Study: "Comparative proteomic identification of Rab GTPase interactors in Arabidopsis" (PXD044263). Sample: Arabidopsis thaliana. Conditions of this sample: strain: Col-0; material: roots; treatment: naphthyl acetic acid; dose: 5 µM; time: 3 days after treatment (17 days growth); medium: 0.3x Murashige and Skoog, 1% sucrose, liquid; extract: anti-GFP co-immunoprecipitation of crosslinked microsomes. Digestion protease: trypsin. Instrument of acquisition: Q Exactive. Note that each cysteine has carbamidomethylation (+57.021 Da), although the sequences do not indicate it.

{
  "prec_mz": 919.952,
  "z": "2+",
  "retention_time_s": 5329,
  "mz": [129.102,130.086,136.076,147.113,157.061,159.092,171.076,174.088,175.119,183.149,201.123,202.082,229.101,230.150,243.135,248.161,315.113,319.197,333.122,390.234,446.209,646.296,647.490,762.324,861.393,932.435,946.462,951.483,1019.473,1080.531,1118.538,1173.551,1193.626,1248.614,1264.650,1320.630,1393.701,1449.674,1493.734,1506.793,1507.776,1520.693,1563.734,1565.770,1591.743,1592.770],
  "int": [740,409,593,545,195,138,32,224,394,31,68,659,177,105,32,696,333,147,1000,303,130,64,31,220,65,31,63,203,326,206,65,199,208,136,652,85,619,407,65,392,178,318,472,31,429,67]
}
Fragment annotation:
147.113 → y1
248.161 → y2
319.197 → y3
390.234 → y4
951.483 → y8
1080.531 → y9
1193.626 → y10
1264.650 → y11
1393.701 → y12
1506.793 → y13
202.082 → b2
333.122 → b3
446.209 → b4
646.296 → b6
1173.551 → b10
1320.630 → b11
1449.674 → b12
1520.693 → b13
1591.743 → b14
129.102 → y1-H2O
130.086 → y1-NH3
230.150 → y2-H2O
315.113 → b3-H2O
174.088 → a2
243.135 → LE internal
Sequences that fit:
- NSMLEAIEREFEAATK	99%
Calculated monoisotopic mass: 1837.8880 Da
Explained intensity: 73%
Backbone bonds with an ion: 13 of 15
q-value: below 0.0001
Stretches of unproven order: N1-S2, R9-E10